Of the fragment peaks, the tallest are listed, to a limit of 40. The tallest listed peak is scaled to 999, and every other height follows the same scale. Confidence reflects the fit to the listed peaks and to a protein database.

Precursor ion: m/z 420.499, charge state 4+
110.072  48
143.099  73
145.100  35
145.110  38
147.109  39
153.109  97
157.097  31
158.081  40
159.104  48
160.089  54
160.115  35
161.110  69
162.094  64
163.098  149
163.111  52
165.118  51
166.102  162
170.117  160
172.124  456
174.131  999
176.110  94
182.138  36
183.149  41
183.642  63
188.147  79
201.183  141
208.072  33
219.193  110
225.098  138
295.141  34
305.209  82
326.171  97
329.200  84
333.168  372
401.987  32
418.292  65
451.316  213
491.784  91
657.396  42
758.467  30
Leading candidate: SHK(+304.21)PLDM(+15.99)VK(+304.21)
Probability: 55%
Close rivals: -
Peak annotations: 451.316 [y1], 225.098 [b2], 657.396 [b3], 329.200 [b3^2], 491.784 [b6^2], 110.072 [immonium H], 305.209 [tag ion]

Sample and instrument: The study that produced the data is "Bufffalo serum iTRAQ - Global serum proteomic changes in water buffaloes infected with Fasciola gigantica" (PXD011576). Species of origin: Bos taurus. Recorded for this sample: material: serum; extract: abundant protein depletion (ProteoMiner), tryptic peptides. For digestion, trypsin was used. Data were collected with HCD fragmentation on LTQ Orbitrap.